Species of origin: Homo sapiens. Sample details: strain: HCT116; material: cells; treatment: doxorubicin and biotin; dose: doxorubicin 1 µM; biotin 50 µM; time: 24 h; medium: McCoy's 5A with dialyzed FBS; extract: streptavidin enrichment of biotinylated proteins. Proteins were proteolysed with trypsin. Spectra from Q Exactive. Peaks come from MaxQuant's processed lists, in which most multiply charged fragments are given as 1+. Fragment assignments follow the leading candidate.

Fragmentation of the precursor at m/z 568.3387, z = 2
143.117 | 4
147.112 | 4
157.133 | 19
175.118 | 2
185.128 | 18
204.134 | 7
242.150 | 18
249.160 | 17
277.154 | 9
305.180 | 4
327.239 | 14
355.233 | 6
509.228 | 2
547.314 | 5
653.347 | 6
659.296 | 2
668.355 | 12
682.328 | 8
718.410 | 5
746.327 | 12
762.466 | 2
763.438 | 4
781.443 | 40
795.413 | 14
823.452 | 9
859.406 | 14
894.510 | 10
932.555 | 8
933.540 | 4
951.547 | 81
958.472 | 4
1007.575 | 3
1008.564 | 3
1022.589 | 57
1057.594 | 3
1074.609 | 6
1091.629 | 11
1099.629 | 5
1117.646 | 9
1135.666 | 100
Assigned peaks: y1 +K = 147.112, y2 +G = 204.134, y3 +T = 305.180, y6 +VE[Cation:Na]L = 668.355, y7 +L = 781.443, y9 +GI = 951.547, y10 +A = 1022.589, b2 +LA = 185.128, b3 +G = 242.150, b4 +I = 355.233, b7 +LVE[Cation:Na] = 718.410, y7-H2O = 763.438, y9-H2O = 933.540, a2 = 157.133, a4 = 327.239, precursor = 1135.666
Possible identities: {"LAGILVELTGK + a sodium ion in place of a proton (+21.982 Da) (site open)": 0.90}
Protein: Bifunctional ligase/repressor BirA (birA, P06709)
Position in protein: 184-194
Organism: Escherichia coli
Measured neutral mass: 1134.663 Da